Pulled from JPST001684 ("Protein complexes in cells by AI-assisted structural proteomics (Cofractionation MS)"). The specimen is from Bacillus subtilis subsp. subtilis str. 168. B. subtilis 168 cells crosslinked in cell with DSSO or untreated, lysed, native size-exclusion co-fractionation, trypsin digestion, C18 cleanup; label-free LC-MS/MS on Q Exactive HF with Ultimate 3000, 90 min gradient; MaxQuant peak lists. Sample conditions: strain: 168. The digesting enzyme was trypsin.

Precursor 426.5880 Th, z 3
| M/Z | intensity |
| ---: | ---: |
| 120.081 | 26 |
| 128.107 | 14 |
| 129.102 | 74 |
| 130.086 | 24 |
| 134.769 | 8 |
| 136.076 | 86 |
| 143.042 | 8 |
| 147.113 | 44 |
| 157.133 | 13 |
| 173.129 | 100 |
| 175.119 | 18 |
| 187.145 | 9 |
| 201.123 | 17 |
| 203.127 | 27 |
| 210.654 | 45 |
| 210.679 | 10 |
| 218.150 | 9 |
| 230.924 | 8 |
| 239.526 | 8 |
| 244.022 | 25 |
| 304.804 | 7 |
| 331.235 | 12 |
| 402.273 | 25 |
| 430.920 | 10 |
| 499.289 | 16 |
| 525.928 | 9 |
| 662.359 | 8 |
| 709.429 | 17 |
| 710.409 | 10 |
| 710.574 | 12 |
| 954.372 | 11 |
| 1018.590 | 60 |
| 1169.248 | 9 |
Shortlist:
- KIEQYTIALAK [0.99]
Chemical formula: C59H100N14O17; Theoretical neutral mass: 1276.7391 Da; Error: +2.4 ppm; Intensity explained: 41%; Protein match: Carbamoyl phosphate synthase pyrimidine-specific large chain (pyrAB, P25994); Precursor neutral mass: 1276.742 Da
Peak labels: 147.11: y1; 218.15: y2; 331.24: y3; 402.27: y4; 499.29: b4; 662.36: b5; 129.10: y1-18; 130.09: y1-17; 201.12: y2-17; 136.08: imm(Y)